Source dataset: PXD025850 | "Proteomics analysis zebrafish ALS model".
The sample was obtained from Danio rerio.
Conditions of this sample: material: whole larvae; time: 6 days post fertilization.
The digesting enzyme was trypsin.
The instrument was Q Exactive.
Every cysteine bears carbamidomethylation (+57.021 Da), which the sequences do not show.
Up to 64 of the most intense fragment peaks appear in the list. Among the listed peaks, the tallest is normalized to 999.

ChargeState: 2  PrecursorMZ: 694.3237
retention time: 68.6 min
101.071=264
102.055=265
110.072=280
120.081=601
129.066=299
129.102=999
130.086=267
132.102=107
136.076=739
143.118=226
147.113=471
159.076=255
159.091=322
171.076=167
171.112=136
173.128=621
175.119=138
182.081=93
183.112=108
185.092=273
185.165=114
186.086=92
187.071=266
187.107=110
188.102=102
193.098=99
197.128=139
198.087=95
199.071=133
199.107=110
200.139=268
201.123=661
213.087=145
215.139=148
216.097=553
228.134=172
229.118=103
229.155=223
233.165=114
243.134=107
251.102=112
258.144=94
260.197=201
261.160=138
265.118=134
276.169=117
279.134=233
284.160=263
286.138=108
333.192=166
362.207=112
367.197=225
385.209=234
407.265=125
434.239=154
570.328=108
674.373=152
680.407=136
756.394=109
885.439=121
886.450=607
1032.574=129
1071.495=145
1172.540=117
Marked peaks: 147.113: y1 +K; 260.197: y2 +L; 407.265: y3 +F; 570.328: y4 +Y; 756.394: y6 +GE; 885.439: y7 +E; 1071.495: y9 +GE; 1172.540: y10 +T; 216.097: b2 +TN; 129.102: y1-H2O; 130.086: y1-NH3; 198.087: b2-H2O; 199.071: b2-NH3; 188.102: a2; 102.055: imm. E; 120.081: imm. F; 136.076: imm. Y
Proposed peptides: {"TNTGEEGEYFLK": "near certain, 99%"}
PTMs: none; Error: +1.8 ppm; Intensity explained: 36%; Cleavages seen: 8 of 11; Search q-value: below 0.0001; Organism: Danio rerio; Measured neutral mass: 1386.633 Da